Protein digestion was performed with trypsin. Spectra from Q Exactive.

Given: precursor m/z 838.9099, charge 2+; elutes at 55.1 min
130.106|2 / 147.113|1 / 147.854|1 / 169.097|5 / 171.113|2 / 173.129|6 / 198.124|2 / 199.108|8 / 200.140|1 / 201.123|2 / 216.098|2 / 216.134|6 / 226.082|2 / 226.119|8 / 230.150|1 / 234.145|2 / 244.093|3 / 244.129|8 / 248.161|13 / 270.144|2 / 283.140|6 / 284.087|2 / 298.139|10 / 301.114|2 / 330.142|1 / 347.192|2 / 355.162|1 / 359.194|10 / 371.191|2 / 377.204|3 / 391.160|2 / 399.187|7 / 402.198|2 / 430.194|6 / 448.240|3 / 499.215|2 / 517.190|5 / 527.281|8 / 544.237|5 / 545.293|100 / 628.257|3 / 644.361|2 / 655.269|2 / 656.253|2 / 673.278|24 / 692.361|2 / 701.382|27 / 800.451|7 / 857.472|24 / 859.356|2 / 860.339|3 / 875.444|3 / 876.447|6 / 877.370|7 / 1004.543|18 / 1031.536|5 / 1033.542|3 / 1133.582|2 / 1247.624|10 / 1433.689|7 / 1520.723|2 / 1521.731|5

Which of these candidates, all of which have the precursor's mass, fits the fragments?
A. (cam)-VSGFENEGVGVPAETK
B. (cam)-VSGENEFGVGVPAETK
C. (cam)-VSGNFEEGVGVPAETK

Result: B, (cam)-VSGENEFGVGVPAETK. Matches among the b and y ions: 13 for A, 19 for B and 13 for C.

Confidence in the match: 0.85
Identified fragments:
147.11 y(1)
248.16 y(2)
377.20 y(3)
448.24 y(4)
545.29 y(5)
644.36 y(6)
701.38 y(7)
800.45 y(8)
857.47 y(9)
1004.54 y(10)
1133.58 y(11)
1247.62 y(12)
1433.69 y(14)
1520.72 y(15)
244.13 b(2)
430.19 b(4)
544.24 b(5)
673.28 b(6)
877.37 b(8)
230.15 y(2)-H2O
359.19 y(3)-H2O
527.28 y(5)-H2O
226.12 b(2)-H2O
283.14 b(3)-H2O
655.27 b(6)-H2O
656.25 b(6)-NH3
859.36 b(8)-H2O
860.34 b(8)-NH3
216.13 a(2)
402.20 a(4)
169.10 int PA
216.10 int EN-CO
226.08 int EN-H2O
244.09 int EN
298.14 int PAE
301.11 int GEN
391.16 int NEF
399.19 int PAET